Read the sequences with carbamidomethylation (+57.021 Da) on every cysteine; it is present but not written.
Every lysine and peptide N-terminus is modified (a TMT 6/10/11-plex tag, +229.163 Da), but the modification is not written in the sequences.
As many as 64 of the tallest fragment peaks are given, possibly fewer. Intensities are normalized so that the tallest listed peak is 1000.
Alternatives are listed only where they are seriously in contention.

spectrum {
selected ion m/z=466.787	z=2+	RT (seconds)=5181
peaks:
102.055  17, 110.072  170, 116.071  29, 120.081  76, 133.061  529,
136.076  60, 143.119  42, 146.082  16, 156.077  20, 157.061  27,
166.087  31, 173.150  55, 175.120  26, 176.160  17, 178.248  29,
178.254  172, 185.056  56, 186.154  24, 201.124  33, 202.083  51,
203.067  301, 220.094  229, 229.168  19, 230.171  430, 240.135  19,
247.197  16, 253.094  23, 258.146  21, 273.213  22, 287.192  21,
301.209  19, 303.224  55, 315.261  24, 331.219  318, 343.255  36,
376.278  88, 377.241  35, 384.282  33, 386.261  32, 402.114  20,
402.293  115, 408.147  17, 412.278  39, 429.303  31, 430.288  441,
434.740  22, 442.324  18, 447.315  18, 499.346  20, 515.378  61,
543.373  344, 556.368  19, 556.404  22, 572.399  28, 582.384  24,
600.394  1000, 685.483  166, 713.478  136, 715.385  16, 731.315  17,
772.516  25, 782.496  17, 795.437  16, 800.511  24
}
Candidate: TVLGLSN [98%]
Modifications: only the fixed ones | Molecular formula: C38[13C]4H74N9[15N]O13 | Bond coverage: 6 of 6 | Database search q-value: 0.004 | Observed mass: 931.559 Da | Termini: one end was not made by the enzyme
Peak annotations: b4 at 600.394 | y1 at 133.061 | b2 at 430.288 | tag ion at 230.171 | b3 at 543.373 | b1 at 331.219 | y2-NH3 at 203.067 | y2 at 220.094 | a5 at 685.483 | b5 at 713.478 | a2 at 402.293 | a3 at 515.378 | a1 at 303.224 | y2-H2O at 202.083 | b2-H2O at 412.278 | internal LS at 201.124 | a4 at 572.399 | a6 at 772.516 | b6 at 800.511 | b4-H2O at 582.384 | internal GLS at 258.146 | internal GLS-H2O at 240.135 | b6-H2O at 782.496

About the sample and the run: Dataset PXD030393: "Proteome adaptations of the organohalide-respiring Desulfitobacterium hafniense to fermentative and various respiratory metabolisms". Species sampled: Desulfitobacterium hafniense DCB-2. Sample details: strain: DCB-2; material: cells; extract: OFF-Gel peptide fraction; fraction: 05. Proteolysis was carried out with trypsin. Fragmentation: HCD; instrument: Orbitrap Fusion Lumos.